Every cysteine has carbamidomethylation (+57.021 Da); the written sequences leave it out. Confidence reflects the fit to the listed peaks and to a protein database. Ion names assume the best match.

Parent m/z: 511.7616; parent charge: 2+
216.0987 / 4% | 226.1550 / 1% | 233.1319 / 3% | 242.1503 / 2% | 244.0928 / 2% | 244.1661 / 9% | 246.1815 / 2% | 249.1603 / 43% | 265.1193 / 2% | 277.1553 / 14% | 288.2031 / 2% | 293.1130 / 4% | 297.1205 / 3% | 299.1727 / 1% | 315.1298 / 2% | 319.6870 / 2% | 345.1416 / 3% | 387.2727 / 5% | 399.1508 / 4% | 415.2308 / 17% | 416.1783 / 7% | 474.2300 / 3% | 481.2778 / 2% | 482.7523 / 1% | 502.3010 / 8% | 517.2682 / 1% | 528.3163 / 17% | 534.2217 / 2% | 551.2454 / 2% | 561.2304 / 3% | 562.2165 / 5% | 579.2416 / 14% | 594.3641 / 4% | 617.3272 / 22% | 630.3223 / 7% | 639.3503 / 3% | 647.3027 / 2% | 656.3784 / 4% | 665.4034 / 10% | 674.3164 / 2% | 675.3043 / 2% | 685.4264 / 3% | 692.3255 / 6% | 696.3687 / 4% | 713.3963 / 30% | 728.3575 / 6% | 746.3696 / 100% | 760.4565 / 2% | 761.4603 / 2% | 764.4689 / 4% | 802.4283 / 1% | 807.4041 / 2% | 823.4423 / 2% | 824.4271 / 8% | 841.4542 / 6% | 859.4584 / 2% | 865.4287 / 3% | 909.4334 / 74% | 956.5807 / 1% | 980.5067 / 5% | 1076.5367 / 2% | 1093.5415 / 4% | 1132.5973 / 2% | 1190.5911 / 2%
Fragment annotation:
mz,ion
288.20,y2
387.27,y3
502.30,y4
617.33,y5
746.37,y6
909.43,y7
277.16,b2
728.36,y6-H2O
249.16,a2
265.12,internal YE-CO
293.11,internal YE
Sequence: IYEDDVLR
Certainty: high
Other contenders: none
Modified residues: none
Calculated monoisotopic mass: 1021.5080 Da
Mass error: +0.6 ppm
Order not shown by the fragments: L7-R8

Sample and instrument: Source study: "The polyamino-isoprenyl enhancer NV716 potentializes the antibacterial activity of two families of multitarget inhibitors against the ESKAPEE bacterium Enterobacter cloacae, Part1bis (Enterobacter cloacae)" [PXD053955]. This sample is of Enterobacter cloacae origin. Sample details: strain: ATCC 23355; material: cell lysate; extract: streptavidin enrichment of click-labelled proteins. The proteins had been digested by trypsin. The mass spectrometer used for acquisition was Q Exactive Plus. Fragments with a clear isotope pattern were recalculated as singly charged ions.